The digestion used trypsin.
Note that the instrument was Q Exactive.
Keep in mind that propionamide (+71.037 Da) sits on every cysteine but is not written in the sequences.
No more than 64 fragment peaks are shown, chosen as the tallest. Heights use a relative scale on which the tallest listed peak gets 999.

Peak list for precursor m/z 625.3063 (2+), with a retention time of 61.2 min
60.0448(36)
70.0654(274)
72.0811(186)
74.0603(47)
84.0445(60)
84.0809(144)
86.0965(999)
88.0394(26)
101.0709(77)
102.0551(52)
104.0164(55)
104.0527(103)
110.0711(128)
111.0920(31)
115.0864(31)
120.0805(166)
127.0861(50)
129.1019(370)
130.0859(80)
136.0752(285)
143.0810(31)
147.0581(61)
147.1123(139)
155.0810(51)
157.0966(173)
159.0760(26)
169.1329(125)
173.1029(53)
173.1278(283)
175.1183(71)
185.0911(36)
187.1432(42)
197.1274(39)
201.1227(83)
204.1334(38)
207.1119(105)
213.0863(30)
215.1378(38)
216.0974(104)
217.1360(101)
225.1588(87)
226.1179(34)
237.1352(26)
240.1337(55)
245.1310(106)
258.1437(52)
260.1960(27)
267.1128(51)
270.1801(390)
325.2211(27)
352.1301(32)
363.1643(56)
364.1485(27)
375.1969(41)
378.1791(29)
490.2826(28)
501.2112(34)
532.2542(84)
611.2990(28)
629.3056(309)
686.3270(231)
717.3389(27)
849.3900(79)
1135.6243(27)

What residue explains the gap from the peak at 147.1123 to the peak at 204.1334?
The residue matching the gap of 57.0211 is glycine (G), residue mass 57.0215.

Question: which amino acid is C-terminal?
That is lysine (K).

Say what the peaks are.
[(70.07, "immonium P"), (72.08, "immonium V"), (84.08, "immonium K-NH3"), (86.10, "immonium L/I"), (104.05, "immonium M"), (127.09, "internal GP-CO"), (129.10, "a2"), (130.09, "y1-NH3"), (136.08, "immonium Y"), (147.11, "y1"), (155.08, "internal GP"), (157.10, "b2"), (204.13, "y2"), (217.14, "internal LM-CO"), (245.13, "internal LM"), (270.18, "b3"), (352.13, "internal MYG"), (378.18, "y3"), (532.25, "y5"), (629.31, "y6"), (686.33, "y7"), (849.39, "y8")]

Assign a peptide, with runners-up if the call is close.
GVLMYGPPGCGK [99%]

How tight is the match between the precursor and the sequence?
Calc. m/z 625.3070, error -1.2 ppm.

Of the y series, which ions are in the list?
y1, y2, y3, y5, y6, y7 and y8.